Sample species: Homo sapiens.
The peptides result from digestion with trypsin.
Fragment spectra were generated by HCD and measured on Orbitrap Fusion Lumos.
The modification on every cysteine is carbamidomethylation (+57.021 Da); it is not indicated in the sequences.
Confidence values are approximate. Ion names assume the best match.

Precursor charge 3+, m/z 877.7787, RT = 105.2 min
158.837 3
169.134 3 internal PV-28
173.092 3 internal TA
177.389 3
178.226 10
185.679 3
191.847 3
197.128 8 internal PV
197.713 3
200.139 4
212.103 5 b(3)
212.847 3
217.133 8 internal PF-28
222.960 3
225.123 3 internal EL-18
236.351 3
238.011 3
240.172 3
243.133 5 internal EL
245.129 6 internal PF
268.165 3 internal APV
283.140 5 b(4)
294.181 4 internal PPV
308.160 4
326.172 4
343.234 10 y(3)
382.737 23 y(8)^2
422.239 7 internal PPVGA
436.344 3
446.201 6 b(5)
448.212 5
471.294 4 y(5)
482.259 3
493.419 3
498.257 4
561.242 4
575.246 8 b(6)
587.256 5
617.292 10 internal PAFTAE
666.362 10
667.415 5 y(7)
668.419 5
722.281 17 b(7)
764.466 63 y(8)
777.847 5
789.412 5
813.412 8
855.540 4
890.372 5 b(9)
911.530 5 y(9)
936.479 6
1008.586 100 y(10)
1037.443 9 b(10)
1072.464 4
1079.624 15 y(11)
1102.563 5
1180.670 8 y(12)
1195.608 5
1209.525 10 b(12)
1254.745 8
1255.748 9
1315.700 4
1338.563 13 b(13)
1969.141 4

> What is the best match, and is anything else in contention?
GGPAYEM[+15.9949]PAFTAELTAPFPPVGAPVK (0.98)

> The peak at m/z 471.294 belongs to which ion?
At m/z 471.294: y(5), corresponding to the last 5 residues (GAPVK), charge 1+.